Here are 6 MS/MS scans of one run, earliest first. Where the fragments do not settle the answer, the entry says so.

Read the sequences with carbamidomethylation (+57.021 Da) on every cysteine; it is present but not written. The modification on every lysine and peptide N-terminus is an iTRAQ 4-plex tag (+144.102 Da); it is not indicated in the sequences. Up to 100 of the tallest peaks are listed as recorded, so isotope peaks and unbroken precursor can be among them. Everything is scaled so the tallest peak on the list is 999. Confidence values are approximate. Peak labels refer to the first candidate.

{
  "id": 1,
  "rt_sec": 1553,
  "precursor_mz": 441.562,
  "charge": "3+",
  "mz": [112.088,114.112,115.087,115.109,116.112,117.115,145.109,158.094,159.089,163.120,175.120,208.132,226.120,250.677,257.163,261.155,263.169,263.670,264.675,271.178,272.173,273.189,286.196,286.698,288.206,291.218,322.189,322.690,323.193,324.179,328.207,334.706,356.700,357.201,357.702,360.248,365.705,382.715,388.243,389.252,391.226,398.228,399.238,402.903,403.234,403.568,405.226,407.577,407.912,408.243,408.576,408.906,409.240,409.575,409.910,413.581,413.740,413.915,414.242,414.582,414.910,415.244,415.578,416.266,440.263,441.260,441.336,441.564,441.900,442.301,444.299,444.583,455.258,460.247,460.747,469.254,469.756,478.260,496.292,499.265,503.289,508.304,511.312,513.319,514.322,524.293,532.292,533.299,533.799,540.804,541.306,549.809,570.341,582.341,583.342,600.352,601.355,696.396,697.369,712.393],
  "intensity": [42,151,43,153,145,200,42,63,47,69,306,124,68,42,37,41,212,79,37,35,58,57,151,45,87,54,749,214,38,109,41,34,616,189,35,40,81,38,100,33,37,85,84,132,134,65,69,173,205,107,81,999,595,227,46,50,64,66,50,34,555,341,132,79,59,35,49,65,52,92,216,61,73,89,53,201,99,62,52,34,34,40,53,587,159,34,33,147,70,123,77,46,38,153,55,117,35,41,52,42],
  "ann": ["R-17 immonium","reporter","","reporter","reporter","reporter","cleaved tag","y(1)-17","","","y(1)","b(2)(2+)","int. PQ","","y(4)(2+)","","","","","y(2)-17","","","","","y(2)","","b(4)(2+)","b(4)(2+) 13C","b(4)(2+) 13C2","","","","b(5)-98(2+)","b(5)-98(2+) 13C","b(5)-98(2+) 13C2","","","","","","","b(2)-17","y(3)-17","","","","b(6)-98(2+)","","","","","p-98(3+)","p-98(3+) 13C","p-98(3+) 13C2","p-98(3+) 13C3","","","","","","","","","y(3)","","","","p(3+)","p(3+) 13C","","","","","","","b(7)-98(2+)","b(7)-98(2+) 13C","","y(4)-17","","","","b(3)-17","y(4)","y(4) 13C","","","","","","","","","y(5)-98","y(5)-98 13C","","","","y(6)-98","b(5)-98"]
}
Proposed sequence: NRLDS(+79.97)PQIR
How sure: confident, 99%

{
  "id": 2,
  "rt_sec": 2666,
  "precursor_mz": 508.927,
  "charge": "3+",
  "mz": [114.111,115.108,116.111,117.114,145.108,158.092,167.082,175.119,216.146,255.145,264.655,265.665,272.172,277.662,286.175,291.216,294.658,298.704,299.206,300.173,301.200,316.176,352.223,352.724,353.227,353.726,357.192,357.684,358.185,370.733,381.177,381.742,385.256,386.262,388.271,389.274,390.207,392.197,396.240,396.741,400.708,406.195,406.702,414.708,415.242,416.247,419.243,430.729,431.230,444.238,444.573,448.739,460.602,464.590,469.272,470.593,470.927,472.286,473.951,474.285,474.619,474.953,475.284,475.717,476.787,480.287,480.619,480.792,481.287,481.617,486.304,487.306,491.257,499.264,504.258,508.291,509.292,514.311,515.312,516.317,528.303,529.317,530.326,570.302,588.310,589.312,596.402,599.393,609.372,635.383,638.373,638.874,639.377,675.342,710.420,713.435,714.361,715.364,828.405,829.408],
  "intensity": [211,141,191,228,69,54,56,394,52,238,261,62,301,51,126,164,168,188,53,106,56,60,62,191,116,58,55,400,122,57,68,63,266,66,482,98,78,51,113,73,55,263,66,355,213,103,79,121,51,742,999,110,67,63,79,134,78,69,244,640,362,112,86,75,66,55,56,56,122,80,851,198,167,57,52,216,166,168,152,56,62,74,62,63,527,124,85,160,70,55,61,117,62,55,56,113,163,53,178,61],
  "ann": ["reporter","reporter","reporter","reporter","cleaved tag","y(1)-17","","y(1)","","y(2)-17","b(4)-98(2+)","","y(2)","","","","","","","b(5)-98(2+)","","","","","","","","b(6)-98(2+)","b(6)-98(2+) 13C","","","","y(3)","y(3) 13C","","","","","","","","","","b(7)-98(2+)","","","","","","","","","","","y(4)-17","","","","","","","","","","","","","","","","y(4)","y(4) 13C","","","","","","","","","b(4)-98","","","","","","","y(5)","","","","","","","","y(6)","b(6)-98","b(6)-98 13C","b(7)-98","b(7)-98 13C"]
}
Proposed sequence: RSAS(+79.97)ADNLTLPR
How sure: probable, 85%
Alternative assignments: RS(+79.97)ASADNLTLPR - unlikely, 15%
Positional isomers that this scan does not fully resolve.

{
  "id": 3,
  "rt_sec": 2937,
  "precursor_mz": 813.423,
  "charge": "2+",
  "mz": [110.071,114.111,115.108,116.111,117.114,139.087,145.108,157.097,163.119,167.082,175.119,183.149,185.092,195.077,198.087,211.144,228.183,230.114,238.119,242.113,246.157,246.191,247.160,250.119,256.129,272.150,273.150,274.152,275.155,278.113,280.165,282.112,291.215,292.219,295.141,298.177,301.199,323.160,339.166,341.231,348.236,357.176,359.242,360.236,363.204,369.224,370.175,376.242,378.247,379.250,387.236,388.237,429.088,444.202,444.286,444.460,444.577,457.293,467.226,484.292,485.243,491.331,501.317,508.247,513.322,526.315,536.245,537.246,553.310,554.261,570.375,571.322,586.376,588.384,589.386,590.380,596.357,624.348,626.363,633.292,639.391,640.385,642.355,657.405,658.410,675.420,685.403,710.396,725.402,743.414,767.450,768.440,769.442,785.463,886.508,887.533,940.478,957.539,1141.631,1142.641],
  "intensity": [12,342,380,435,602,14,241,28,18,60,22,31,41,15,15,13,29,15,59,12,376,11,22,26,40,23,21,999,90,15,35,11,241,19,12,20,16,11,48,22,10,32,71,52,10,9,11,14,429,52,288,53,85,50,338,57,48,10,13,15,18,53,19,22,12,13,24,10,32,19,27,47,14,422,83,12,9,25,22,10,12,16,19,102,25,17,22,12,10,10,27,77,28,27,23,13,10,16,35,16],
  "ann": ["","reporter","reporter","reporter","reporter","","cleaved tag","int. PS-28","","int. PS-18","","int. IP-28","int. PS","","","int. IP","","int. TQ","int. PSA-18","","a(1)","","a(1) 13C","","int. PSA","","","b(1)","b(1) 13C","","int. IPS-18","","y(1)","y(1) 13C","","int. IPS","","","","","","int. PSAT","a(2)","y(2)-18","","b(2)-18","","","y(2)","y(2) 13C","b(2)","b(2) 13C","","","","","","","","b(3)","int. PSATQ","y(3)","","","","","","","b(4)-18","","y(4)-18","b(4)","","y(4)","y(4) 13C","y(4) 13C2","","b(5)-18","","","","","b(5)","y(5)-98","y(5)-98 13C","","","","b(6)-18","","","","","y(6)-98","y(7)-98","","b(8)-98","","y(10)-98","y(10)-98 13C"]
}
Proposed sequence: EIPSATQS(+79.97)PISK
How sure: likely, 70%
Alternative assignments: EIPSAT(+79.97)QSPISK - unlikely, 30%
Positional isomers that this scan does not fully resolve.

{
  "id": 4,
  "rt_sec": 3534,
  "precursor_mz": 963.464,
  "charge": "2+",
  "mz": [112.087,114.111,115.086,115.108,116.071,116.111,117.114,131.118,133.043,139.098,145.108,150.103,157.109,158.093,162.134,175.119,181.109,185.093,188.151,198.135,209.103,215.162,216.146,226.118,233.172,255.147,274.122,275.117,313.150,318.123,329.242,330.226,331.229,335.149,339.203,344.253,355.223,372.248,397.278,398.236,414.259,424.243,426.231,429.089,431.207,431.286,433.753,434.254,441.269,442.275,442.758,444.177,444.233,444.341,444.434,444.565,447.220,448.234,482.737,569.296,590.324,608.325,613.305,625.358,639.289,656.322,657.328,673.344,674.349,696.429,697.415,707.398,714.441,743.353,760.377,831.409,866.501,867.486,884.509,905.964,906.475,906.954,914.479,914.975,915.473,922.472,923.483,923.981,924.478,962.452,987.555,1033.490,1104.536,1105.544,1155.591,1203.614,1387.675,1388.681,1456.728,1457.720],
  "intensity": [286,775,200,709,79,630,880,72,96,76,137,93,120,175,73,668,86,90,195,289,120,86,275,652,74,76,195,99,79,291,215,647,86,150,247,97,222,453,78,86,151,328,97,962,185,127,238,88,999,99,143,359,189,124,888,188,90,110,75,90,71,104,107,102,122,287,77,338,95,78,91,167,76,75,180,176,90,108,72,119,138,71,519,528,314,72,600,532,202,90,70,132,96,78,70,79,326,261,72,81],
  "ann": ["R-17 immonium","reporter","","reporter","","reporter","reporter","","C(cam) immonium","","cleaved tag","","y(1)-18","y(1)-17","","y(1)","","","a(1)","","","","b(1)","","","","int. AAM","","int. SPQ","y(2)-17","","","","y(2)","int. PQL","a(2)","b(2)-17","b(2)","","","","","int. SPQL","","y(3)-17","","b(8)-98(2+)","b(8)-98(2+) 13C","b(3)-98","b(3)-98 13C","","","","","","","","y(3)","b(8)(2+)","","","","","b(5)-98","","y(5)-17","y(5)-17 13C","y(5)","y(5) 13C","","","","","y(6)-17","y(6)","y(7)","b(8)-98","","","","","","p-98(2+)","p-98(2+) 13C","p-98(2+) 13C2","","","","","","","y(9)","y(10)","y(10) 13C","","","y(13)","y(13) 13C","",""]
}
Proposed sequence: ARS(+79.97)PSVAAMASPQLCR
How sure: probable, 85%
Alternative assignments: ARSPS(+79.97)VAAMASPQLCR - unlikely, 10%
Positional isomers that this scan does not fully resolve.

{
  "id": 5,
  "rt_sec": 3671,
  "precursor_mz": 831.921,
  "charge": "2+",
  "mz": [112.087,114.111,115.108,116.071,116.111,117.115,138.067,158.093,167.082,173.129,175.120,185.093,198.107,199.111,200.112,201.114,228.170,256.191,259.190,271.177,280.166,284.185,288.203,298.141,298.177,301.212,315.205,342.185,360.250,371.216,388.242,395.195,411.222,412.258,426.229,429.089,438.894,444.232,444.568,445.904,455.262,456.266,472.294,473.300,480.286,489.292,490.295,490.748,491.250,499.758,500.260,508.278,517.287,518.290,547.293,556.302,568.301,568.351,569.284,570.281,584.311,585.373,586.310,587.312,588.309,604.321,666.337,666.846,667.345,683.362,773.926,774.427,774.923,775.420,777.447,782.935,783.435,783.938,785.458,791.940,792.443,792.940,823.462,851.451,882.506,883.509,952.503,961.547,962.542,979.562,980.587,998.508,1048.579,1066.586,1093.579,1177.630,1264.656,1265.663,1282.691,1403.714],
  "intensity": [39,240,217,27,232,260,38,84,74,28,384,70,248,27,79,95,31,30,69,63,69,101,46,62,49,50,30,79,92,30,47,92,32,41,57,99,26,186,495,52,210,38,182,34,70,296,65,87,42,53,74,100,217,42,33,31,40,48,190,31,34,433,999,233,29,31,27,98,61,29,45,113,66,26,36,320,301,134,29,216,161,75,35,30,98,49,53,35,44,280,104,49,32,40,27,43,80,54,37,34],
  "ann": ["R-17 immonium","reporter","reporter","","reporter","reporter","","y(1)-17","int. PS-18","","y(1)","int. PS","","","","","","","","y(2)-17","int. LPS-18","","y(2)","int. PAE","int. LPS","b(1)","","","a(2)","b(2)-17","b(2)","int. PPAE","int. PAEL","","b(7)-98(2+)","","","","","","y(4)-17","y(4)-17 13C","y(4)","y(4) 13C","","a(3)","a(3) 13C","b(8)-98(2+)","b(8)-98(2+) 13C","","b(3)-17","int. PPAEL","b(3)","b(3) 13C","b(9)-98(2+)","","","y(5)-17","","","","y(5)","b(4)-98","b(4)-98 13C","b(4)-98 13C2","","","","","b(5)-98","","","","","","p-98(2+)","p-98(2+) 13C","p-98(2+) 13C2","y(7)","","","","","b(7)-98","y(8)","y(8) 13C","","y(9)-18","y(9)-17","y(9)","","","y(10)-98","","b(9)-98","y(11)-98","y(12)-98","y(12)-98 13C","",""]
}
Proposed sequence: RSES(+79.97)PPAELPSLR
How sure: confident, 99%

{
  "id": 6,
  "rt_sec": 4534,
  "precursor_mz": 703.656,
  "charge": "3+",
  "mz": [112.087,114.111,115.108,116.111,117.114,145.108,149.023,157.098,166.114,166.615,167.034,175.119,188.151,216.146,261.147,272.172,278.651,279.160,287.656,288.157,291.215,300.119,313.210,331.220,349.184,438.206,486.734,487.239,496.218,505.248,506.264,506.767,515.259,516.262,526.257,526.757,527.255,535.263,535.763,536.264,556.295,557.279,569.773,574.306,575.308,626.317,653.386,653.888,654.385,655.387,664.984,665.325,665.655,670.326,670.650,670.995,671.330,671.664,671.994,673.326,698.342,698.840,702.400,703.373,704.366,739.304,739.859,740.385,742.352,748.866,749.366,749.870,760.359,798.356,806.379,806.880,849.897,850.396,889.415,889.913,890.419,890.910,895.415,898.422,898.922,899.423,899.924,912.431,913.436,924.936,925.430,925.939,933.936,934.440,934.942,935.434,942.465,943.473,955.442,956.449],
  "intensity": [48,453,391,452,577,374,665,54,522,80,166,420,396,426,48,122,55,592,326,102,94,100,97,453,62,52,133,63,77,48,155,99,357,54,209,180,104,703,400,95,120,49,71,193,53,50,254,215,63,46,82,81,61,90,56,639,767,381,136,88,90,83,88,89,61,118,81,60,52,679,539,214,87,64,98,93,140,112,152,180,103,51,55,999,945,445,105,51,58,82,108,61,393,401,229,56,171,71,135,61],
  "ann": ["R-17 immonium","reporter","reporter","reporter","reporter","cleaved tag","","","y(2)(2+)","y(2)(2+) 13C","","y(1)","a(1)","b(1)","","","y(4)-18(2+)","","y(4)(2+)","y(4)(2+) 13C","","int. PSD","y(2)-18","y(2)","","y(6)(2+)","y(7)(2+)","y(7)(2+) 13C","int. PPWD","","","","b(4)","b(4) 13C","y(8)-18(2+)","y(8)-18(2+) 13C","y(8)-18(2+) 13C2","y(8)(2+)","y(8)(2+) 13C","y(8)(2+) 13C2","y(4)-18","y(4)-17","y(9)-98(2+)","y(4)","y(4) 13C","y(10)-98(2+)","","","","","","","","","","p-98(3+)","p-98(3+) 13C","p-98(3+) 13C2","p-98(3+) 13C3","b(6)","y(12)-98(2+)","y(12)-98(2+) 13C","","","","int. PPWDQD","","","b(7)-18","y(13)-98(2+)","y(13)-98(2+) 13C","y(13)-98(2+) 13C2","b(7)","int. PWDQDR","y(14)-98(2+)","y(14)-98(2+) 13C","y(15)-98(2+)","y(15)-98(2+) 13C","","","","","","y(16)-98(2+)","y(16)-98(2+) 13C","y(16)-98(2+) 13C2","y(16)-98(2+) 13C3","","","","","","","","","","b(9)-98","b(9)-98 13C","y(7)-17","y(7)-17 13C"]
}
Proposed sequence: APSDTGSLS(+79.97)PPWDQDRR
How sure: confident, 99%

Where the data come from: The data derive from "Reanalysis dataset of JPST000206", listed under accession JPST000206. Species sampled: Homo sapiens. Conditions of this sample: strain: HCT116; material: cells; extract: IMAC phosphopeptide enrichment; itraq mix: metastatic clone (116, 117) and non-metastatic parent clone (114, 115). Digestion: trypsin. The mass spectrometer used for acquisition was LTQ Orbitrap Velos.